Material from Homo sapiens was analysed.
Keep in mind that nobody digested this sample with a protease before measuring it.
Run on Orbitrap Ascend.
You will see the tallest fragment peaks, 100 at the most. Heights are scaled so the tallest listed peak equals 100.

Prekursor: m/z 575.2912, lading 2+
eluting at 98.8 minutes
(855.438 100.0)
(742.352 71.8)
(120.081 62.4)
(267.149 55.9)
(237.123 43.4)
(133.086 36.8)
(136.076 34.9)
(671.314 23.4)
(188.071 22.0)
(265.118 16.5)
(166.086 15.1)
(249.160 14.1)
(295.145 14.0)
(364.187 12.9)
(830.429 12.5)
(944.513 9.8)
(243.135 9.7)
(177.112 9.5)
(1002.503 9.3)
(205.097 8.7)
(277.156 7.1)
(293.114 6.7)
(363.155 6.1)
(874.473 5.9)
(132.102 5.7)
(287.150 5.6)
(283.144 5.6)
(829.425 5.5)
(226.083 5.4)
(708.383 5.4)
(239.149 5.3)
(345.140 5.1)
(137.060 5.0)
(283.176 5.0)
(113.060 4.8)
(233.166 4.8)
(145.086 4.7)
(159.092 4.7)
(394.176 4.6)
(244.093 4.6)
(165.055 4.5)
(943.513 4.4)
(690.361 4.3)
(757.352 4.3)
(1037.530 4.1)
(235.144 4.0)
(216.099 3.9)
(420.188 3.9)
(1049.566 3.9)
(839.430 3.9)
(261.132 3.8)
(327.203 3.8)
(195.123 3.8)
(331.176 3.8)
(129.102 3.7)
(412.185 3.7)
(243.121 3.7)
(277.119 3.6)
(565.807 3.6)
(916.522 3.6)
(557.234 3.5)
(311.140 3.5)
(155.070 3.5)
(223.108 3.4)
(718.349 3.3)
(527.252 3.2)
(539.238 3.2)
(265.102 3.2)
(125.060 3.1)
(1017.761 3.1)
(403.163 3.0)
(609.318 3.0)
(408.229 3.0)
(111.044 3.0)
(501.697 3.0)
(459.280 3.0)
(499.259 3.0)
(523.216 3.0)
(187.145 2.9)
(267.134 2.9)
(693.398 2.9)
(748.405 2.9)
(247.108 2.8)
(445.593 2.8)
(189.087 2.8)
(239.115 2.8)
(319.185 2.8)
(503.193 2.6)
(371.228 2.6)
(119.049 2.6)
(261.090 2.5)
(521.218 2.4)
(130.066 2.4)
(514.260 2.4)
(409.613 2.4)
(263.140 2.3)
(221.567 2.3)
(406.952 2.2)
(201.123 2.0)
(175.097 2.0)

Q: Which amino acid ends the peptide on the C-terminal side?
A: F (phenylalanine).

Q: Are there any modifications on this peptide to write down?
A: The answer is no.

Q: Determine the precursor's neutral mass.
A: 1148.568 Da = 2 × (m/z − 1.00728).

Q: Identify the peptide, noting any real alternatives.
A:
  FFIAGRYEF: 99%

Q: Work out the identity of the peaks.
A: 120.081 -> F immonium | 136.076 -> Y immonium | 166.086 -> y1+ | 265.118 -> int YE-CO | 267.149 -> a2+ | 277.119 -> y2-H2O+ | 293.114 -> int YE | 295.145 -> b2+ | 408.229 -> b3+ | 671.314 -> y5+ | 742.352 -> y6+ | 1002.503 -> y8+

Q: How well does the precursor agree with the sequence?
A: Calc. m/z 575.2900, error +2.1 ppm.

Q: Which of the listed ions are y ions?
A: y1, y5, y6 and y8.